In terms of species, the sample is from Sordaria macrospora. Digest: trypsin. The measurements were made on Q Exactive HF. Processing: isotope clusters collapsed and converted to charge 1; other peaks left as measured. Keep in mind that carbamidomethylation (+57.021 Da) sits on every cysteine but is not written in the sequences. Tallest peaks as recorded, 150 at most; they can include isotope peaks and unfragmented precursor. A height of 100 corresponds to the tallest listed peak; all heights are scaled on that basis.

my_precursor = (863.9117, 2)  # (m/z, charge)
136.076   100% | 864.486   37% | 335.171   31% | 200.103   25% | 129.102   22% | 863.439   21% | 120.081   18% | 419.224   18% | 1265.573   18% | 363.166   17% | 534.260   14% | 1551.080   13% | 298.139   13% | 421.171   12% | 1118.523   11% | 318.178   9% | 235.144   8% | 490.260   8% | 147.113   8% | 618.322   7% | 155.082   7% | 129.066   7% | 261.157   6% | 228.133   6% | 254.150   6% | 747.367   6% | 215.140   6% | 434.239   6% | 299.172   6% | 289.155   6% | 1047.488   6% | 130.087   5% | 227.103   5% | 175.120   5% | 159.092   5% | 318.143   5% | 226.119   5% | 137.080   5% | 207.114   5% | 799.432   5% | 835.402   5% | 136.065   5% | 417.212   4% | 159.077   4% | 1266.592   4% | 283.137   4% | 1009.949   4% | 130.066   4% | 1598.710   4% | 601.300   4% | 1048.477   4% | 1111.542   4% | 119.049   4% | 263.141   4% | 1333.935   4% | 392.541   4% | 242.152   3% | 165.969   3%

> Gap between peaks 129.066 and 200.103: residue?
The interval measures 71.037 and matches alanine (A), residue mass 71.037.

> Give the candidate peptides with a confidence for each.
1. AGAYVFANWEQATGNK | 99%

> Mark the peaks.
imm(F)	120.081
b2	129.066
y1-18	129.102
y1-17	130.087
imm(Y)	136.076
imm(Y) 13C	137.080
y1	147.113
int TG	159.077
imm(W)	159.092
b3	200.103
int YV-28	235.144
y2	261.157
int YV	263.141
y3	318.178
a4	335.171
b4	363.166
y4	419.224
y5	490.260
y6-17	601.300
y6	618.322
y7	747.367
y9	1047.488
y10	1118.523

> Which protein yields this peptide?
Glucose-methanol-choline oxidoreductase N-terminal domain-containing protein (SMACR_00180, A0A8S9A8V0), residues 369 to 384.

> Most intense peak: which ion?
The ion imm(Y) gives the peak at m/z 136.076; it corresponds to the immonium ion of tyrosine.

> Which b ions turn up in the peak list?
b2, b3 and b4.